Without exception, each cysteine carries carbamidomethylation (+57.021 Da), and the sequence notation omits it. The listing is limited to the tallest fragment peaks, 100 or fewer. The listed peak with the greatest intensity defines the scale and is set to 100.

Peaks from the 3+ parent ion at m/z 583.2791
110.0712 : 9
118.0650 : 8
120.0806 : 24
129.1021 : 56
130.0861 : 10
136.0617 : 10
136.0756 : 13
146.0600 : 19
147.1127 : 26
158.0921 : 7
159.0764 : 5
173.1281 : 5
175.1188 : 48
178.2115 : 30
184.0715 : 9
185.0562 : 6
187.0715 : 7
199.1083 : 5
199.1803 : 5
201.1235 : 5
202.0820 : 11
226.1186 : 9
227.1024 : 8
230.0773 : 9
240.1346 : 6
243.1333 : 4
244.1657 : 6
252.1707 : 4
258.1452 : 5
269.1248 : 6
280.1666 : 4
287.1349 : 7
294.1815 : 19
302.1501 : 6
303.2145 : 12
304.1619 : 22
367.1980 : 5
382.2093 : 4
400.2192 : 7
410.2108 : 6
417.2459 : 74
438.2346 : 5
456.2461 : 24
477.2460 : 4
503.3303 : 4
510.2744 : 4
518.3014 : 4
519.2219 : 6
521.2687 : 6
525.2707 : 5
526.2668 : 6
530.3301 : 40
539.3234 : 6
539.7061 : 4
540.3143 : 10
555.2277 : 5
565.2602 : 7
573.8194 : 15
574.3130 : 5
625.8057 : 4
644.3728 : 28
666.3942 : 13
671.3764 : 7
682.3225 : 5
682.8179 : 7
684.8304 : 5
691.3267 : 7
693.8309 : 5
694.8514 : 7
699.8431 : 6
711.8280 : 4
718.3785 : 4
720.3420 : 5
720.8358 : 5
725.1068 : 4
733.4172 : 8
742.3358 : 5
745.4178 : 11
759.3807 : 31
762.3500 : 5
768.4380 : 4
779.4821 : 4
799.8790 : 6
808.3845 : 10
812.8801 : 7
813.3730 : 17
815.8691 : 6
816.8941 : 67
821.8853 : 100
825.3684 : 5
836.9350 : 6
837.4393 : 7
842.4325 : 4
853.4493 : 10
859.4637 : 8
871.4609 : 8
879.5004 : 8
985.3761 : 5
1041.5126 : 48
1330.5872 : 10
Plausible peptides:
#1 N(deam)DKWTGWNTNILER [uncertain]
#2 NDKWTGWNTNILER picked at isotope +1 [outside chance]
The 1 Da shift has two readings: isotope or deamidation.
Fragment ions for the first candidate: 158.0921 y1-NH3 | 175.1188 y1 | 287.1349 y2-NH3 | 304.1619 y2 | 400.2192 y3-NH3 | 417.2459 y3 | 530.3301 y4 | 644.3728 y5 | 745.4178 y6 | 842.4325 y7-NH3 | 859.4637 y7

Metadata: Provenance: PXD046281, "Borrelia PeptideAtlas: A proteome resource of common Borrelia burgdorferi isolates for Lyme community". The sample derives from Borreliella burgdorferi. Recorded for this sample: run type: fraction series; strain: B31-5A4; extract: total proteome, high pH reversed-phase fractionation; fraction: fraction 5.